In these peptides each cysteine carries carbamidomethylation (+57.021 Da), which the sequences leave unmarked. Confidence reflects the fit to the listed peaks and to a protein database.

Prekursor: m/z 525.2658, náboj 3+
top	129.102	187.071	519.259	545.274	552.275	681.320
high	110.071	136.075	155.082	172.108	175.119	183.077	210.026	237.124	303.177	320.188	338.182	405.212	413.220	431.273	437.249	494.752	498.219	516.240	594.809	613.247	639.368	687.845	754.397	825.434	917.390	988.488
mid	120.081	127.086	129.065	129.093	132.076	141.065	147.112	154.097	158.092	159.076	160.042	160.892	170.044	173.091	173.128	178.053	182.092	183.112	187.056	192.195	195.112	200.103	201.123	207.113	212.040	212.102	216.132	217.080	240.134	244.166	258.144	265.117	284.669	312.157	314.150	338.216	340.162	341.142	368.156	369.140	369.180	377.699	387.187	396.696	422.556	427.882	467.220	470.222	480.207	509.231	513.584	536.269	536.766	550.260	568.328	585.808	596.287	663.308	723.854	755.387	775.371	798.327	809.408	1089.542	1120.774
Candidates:
* QAGEVTYADAHKQR (highly likely)
Modifications: none
Precursor error: +7.0 ppm
Intensity explained: 55%
Bond coverage: 11 of 13
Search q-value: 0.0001
Source protein: Serine-arginine protein 55 (B52, P26686)
Organism: Drosophila melanogaster
Order not fixed by the main ion series: Q1-A2, G3-E4
Marked peaks: immonium H 110.071; int AG 129.065; immonium Y 136.075; y1-NH3 158.092; int GE-CO 159.076; a2 172.108; int VT-CO 173.128; y1 175.119; b2-H2O 182.092; b2-NH3 183.077; int VT-H2O 183.112; int GE 187.071; b2 200.103; int VT 201.123; int TY-CO 237.124; int TY 265.117; y4^2 284.669; y2 303.177; y5^2 320.188; b4-H2O 368.156; b4-NH3 369.140; y6^2 377.699; int GEVT 387.187; y7^2 413.220; y3 431.273; b5-H2O 467.220; y8^2 494.752; precursor-H2O^3 519.259; y9-H2O^2 536.269; y9-NH3^2 536.766; y9^2 545.274; y4 568.328; y10-H2O^2 585.808; y10^2 594.809; y5 639.368; y12^2 687.845; y6 754.397; y7 825.434; b9-H2O 917.390; y8 988.488; y9 1089.542

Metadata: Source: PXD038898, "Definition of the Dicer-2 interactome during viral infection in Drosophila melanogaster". Species: Drosophila melanogaster. Cleaved with trypsin. Instrument for these spectra: Q Exactive.